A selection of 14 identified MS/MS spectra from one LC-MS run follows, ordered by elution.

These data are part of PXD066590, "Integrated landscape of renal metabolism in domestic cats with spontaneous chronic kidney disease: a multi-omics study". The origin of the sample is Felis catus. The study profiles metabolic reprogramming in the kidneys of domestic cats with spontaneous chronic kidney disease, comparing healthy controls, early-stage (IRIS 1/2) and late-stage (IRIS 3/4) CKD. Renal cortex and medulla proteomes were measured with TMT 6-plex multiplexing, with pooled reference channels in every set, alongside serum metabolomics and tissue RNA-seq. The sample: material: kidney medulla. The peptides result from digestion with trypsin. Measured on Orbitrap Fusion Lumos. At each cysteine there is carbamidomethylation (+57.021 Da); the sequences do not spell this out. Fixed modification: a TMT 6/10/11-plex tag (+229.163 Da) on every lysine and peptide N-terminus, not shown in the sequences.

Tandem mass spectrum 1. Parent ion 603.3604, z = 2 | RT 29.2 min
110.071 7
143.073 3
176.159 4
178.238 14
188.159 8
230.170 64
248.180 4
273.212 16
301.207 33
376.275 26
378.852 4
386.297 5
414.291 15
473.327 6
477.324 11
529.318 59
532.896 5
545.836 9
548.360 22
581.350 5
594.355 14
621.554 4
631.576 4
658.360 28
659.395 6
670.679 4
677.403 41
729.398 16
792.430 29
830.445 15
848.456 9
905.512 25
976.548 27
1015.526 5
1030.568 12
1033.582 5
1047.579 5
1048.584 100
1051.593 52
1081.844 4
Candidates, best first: {"ALDEATK": "confident"}
Modifications: only the fixed ones; Backbone bonds with an ion: 6 of 6
Fragment ions: 230.170 -> tag ion | 273.212 -> a_1+ | 301.207 -> b_1+ | 376.275 -> y_1+ | 386.297 -> a_2+ | 414.291 -> b_2+ | 477.324 -> y_2+ | 529.318 -> b_3+ | 548.360 -> y_3+ | 594.355 -> precursor-H2O++ | 658.360 -> b_4+ | 659.395 -> y_4-H2O+ | 677.403 -> y_4+ | 729.398 -> b_5+ | 792.430 -> y_5+ | 830.445 -> b_6+ | 905.512 -> y_6+

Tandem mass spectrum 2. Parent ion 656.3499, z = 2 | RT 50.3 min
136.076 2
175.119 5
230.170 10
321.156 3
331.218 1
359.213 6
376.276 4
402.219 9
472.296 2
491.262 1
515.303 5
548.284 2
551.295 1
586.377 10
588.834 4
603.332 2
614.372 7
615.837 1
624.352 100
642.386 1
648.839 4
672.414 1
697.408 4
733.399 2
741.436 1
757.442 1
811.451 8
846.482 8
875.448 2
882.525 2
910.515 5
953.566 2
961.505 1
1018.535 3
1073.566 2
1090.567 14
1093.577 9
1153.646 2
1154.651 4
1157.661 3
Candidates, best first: {"GDLVM[Oxidation]NVYR": "probable"}
Modifications: oxidation on M5; Backbone bonds with an ion: 6 of 8
Fragment ions: 136.076 -> imm(Y) | 175.119 -> y_1+ | 230.170 -> tag ion | 321.156 -> y_2-NH3+ | 402.219 -> b_2+ | 515.303 -> b_3+ | 551.295 -> y_4+ | 586.377 -> a_4+ | 614.372 -> b_4+ | 624.352 -> precursor-CH4SO++ | 697.408 -> b_5-CH4SO+ | 733.399 -> y_6-CH4SO+ | 811.451 -> b_6-CH4SO+ | 846.482 -> y_7-CH4SO+ | 875.448 -> b_6+ | 910.515 -> b_7-CH4SO+ | 961.505 -> y_8-CH4SO+

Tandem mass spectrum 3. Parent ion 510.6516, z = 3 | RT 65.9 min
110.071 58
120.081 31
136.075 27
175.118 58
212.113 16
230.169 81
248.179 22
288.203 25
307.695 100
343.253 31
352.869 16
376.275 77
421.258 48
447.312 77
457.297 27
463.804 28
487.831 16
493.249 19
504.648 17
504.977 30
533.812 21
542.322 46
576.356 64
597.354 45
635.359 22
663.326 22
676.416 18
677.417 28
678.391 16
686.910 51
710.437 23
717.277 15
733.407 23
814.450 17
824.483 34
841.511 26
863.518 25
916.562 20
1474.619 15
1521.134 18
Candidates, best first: {"RLDLNLEAK": "confident"}
Modifications: only the fixed ones; Backbone bonds with an ion: 5 of 8
Fragment ions: 230.169 -> tag ion | 307.695 -> b_3++ | 376.275 -> y_1+ | 421.258 -> b_5++ | 447.312 -> y_2+ | 504.648 -> precursor-H2O+++ | 504.977 -> precursor-NH3+++ | 533.812 -> b_7-NH3++ | 542.322 -> b_7++ | 576.356 -> y_3+ | 597.354 -> b_3-NH3+ | 710.437 -> b_4-NH3+ | 824.483 -> b_5-NH3+ | 841.511 -> b_5+ | 916.562 -> y_6+

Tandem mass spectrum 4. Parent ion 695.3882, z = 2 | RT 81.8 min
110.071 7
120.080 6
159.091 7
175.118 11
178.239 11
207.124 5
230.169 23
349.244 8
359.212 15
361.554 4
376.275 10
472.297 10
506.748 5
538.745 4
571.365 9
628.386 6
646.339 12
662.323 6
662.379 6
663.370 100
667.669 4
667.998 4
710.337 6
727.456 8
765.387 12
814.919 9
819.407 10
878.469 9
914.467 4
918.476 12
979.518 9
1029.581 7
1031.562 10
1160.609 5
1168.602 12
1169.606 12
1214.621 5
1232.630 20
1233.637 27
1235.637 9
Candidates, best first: {"EIVGVSTNWR": "confident"}
Modifications: only the fixed ones; Backbone bonds with an ion: 7 of 9
Fragment ions: 159.091 -> imm(W) | 175.118 -> y_1+ | 230.169 -> tag ion | 359.212 -> b_1+ | 472.297 -> b_2+ | 571.365 -> b_3+ | 628.386 -> b_4+ | 727.456 -> b_5+ | 819.407 -> y_7+ | 918.476 -> y_8+ | 1029.581 -> b_8+ | 1031.562 -> y_9+

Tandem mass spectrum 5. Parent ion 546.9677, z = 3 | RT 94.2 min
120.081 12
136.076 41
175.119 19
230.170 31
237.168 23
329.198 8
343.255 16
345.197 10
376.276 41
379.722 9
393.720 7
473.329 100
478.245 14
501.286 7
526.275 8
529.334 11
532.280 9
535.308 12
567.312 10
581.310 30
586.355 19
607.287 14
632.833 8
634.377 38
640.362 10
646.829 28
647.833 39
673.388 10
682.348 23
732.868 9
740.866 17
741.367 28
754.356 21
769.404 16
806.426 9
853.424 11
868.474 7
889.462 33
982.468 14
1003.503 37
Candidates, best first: {"LWGSTDNYPK": "confident"}
Modifications: only the fixed ones; Backbone bonds with an ion: 8 of 9
Fragment ions: 136.076 -> imm(Y) | 230.170 -> tag ion | 237.168 -> y_2++ | 343.255 -> b_1+ | 376.276 -> y_1+ | 473.329 -> y_2+ | 529.334 -> b_2+ | 586.355 -> b_3+ | 673.388 -> b_4+ | 889.462 -> b_6+ | 1003.503 -> b_7+

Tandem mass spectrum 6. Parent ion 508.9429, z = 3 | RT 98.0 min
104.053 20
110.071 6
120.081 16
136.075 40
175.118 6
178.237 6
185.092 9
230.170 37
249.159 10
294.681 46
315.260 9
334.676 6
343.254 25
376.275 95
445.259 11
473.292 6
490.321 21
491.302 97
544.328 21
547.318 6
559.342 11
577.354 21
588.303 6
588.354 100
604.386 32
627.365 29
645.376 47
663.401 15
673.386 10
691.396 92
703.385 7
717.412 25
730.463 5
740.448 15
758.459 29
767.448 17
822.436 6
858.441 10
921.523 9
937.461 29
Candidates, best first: {"IFSNMDPDK": "confident"}
Modifications: only the fixed ones; Backbone bonds with an ion: 8 of 8
Fragment ions: 104.053 -> imm(M) | 120.081 -> imm(F) | 230.170 -> tag ion | 294.681 -> y_3++ | 315.260 -> a_1+ | 343.254 -> b_1+ | 376.275 -> y_1+ | 473.292 -> y_2-H2O+ | 490.321 -> b_2+ | 491.302 -> y_2+ | 559.342 -> b_3-H2O+ | 577.354 -> b_3+ | 588.354 -> y_3+ | 663.401 -> a_4+ | 673.386 -> b_4-H2O+ | 691.396 -> b_4+ | 703.385 -> y_4+ | 822.436 -> b_5+ | 937.461 -> b_6+

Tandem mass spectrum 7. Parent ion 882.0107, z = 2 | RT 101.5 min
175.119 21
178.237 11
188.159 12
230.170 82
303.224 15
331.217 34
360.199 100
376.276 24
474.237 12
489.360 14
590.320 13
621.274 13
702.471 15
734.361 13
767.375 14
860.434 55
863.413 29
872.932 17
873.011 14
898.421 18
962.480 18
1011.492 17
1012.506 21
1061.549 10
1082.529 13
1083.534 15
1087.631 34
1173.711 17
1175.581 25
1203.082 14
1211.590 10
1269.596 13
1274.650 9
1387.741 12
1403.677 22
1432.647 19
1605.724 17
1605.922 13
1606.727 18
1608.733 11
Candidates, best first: {"TMQGSEVVNVLK": "confident"}
Modifications: only the fixed ones; Backbone bonds with an ion: 9 of 11
Fragment ions: 230.170 -> tag ion | 303.224 -> a_1+ | 331.217 -> b_1+ | 376.276 -> y_1+ | 489.360 -> y_2+ | 590.320 -> b_3+ | 702.471 -> y_4+ | 734.361 -> b_5+ | 863.413 -> b_6+ | 873.011 -> precursor-H2O++ | 962.480 -> b_7+ | 1061.549 -> b_8+ | 1173.711 -> y_9+ | 1175.581 -> b_9+ | 1274.650 -> b_10+ | 1387.741 -> b_11+
Another precursor seems to contribute: TYGESMLYLDGQR (2+, m/z 881.44): 175.119 -> y_1+ | 360.199 -> y_3+ | 767.375 -> b_5+ | 898.421 -> b_6+ | 1082.529 -> y_9+

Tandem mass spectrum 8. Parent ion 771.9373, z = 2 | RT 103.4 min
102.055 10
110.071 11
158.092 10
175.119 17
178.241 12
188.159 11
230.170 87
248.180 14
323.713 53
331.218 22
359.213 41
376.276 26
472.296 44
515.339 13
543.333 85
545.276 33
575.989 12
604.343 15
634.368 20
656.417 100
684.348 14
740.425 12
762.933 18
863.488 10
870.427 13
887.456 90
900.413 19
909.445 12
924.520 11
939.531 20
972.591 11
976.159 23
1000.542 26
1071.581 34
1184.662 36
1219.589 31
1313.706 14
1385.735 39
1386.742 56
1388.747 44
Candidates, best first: {"ELALPGELTQSR": "confident"}
Modifications: only the fixed ones; Backbone bonds with an ion: 6 of 11
Fragment ions: 102.055 -> imm(E) | 158.092 -> y_1-NH3+ | 175.119 -> y_1+ | 230.170 -> tag ion | 331.218 -> a_1+ | 359.213 -> b_1+ | 472.296 -> b_2+ | 515.339 -> a_3+ | 543.333 -> b_3+ | 604.343 -> y_5+ | 656.417 -> b_4+ | 762.933 -> precursor-H2O++ | 870.427 -> y_8-NH3+ | 887.456 -> y_8+ | 939.531 -> b_7+ | 1000.542 -> y_9+ | 1071.581 -> y_10+ | 1184.662 -> y_11+

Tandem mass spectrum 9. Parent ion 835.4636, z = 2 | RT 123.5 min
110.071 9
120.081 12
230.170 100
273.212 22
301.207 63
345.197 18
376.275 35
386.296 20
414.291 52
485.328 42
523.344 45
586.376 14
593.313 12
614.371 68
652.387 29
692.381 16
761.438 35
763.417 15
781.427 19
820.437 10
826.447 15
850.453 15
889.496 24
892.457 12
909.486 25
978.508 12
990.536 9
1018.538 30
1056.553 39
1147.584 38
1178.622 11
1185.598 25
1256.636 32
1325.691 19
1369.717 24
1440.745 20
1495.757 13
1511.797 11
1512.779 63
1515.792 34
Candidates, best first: {"ALAEFQEEFK": "confident"}
Modifications: only the fixed ones; Backbone bonds with an ion: 9 of 9
Fragment ions: 120.081 -> imm(F) | 230.170 -> tag ion | 273.212 -> a_1+ | 301.207 -> b_1+ | 376.275 -> y_1+ | 386.296 -> a_2+ | 414.291 -> b_2+ | 485.328 -> b_3+ | 523.344 -> y_2+ | 586.376 -> a_4+ | 614.371 -> b_4+ | 652.387 -> y_3+ | 761.438 -> b_5+ | 763.417 -> y_4-H2O+ | 781.427 -> y_4+ | 889.496 -> b_6+ | 892.457 -> y_5-NH3+ | 909.486 -> y_5+ | 1018.538 -> b_7+ | 1056.553 -> y_6+ | 1147.584 -> b_8+ | 1185.598 -> y_7+ | 1256.636 -> y_8+ | 1369.717 -> y_9+

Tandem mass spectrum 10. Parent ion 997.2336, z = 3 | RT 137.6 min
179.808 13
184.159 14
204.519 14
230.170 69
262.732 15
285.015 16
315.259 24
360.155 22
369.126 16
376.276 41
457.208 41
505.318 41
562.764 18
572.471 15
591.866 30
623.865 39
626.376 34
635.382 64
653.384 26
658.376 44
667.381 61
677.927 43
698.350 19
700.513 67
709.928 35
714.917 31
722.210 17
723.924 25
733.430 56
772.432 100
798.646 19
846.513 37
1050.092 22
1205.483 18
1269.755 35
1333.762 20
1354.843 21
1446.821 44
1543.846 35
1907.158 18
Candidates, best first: {"IKPGSM[Oxidation]GTSIPPFDIQIIDEK": "probable"}
Modifications: oxidation on M6; Backbone bonds with an ion: 8 of 20
Fragment ions: 230.170 -> tag ion | 315.259 -> a_1+ | 360.155 -> int PFD | 376.276 -> y_1+ | 457.208 -> int PPFD | 505.318 -> y_2+ | 623.865 -> b_8++ | 658.376 -> b_9-H2O++ | 667.381 -> b_9++ | 698.350 -> int PPFDIQ | 700.513 -> b_2+ | 714.917 -> b_10-H2O++ | 723.924 -> b_10++ | 733.430 -> y_4+ | 772.432 -> y_11++ | 846.513 -> y_5+ | 1269.755 -> b_9-CH4SO+ | 1333.762 -> b_9+ | 1543.846 -> y_11+

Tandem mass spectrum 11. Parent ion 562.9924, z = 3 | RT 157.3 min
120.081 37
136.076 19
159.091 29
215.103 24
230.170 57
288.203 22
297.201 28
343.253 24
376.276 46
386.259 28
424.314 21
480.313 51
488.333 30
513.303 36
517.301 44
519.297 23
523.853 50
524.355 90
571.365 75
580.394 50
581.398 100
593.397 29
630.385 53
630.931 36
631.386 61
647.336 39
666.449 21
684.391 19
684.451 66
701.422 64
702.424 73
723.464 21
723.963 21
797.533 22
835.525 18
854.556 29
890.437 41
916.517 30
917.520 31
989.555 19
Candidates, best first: {"LVELLGWTEELR": "confident"}
Modifications: only the fixed ones; Backbone bonds with an ion: 7 of 11
Fragment ions: 159.091 -> imm(W) | 230.170 -> tag ion | 288.203 -> y_2+ | 343.253 -> b_1+ | 424.314 -> b_2-H2O+ | 571.365 -> b_3+ | 647.336 -> y_5+ | 684.451 -> b_4+ | 797.533 -> b_5+ | 854.556 -> b_6+ | 890.437 -> y_7+

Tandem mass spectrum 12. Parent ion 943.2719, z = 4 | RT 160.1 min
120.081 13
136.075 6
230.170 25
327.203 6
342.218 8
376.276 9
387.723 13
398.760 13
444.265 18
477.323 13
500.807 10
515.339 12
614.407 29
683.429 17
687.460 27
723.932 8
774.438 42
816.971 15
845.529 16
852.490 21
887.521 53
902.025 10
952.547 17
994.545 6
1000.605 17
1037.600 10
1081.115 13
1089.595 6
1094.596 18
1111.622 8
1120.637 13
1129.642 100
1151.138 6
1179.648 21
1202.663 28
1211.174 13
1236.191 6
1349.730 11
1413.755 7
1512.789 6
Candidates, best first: {"ATLVCLISDFYPSGLTVAWKEDGTPITK": "confident"}
Modifications: only the fixed ones; Backbone bonds with an ion: 20 of 27
Fragment ions: 120.081 -> imm(F) | 136.075 -> imm(Y) | 230.170 -> tag ion | 376.276 -> y_1+ | 477.323 -> y_2+ | 515.339 -> b_3+ | 614.407 -> b_4+ | 687.460 -> y_4+ | 723.932 -> y_9++ | 774.438 -> b_5+ | 816.971 -> y_10++ | 845.529 -> y_6+ | 852.490 -> y_11++ | 887.521 -> b_6+ | 902.025 -> y_12++ | 952.547 -> y_13++ | 1000.605 -> b_7+ | 1037.600 -> y_15++ | 1081.115 -> y_16++ | 1089.595 -> y_8+ | 1120.637 -> y_17-H2O++ | 1129.642 -> y_17++ | 1202.663 -> b_9+ | 1211.174 -> y_18++ | 1349.730 -> b_10+ | 1512.789 -> b_11+

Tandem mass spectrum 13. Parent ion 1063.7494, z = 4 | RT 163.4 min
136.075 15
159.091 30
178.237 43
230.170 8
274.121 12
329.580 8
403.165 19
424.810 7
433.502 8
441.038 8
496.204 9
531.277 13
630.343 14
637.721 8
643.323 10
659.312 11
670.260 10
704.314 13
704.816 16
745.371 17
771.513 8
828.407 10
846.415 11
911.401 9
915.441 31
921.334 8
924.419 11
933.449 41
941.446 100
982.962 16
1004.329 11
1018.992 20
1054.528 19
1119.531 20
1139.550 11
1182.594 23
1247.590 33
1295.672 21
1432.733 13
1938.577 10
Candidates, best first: {"WDVDTSWQCLEYYAGLAGSMAGEHIQLPGGSFGYTR": "probable"}
Modifications: only the fixed ones; Backbone bonds with an ion: 14 of 35
Fragment ions: 136.075 -> imm(Y) | 159.091 -> imm(W) | 230.170 -> tag ion | 274.121 -> int CL | 403.165 -> int CLE | 531.277 -> b_2+ | 630.343 -> b_3+ | 643.323 -> y_5+ | 745.371 -> b_4+ | 828.407 -> b_5-H2O+ | 846.415 -> b_5+ | 915.441 -> b_6-H2O+ | 924.419 -> y_9-NH3+ | 933.449 -> b_6+ | 941.446 -> y_9+ | 982.962 -> y_19++ | 1054.528 -> y_10+ | 1119.531 -> b_7+ | 1182.594 -> y_11+ | 1247.590 -> b_8+ | 1295.672 -> y_12+ | 1432.733 -> y_13+

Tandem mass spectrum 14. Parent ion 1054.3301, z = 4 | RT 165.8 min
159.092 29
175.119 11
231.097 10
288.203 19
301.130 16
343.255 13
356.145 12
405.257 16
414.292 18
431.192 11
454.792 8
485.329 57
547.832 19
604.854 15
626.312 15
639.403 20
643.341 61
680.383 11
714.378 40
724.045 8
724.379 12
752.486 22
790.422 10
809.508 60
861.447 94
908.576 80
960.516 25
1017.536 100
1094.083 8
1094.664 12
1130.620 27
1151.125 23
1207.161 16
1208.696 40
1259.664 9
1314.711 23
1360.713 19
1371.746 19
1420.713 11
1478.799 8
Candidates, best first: {"IAAPGIGVWNPAFDVTPHNLITGGIITELGVFAPEELR": "confident"}
Modifications: only the fixed ones; Backbone bonds with an ion: 22 of 37
Fragment ions: 159.092 -> imm(W) | 175.119 -> y_1+ | 231.097 -> int TE | 288.203 -> y_2+ | 301.130 -> int WN | 343.255 -> b_1+ | 356.145 -> int PEE | 414.292 -> b_2+ | 431.192 -> int PAFD | 485.329 -> b_3+ | 626.312 -> y_5-NH3+ | 639.403 -> b_5+ | 643.341 -> y_5+ | 714.378 -> y_6+ | 752.486 -> b_6+ | 809.508 -> b_7+ | 861.447 -> y_7+ | 908.576 -> b_8+ | 960.516 -> y_8+ | 1017.536 -> y_9+ | 1094.083 -> b_19++ | 1094.664 -> b_9+ | 1130.620 -> y_10+ | 1207.161 -> b_21++ | 1208.696 -> b_10+ | 1259.664 -> y_11+ | 1314.711 -> b_24++ | 1360.713 -> y_12+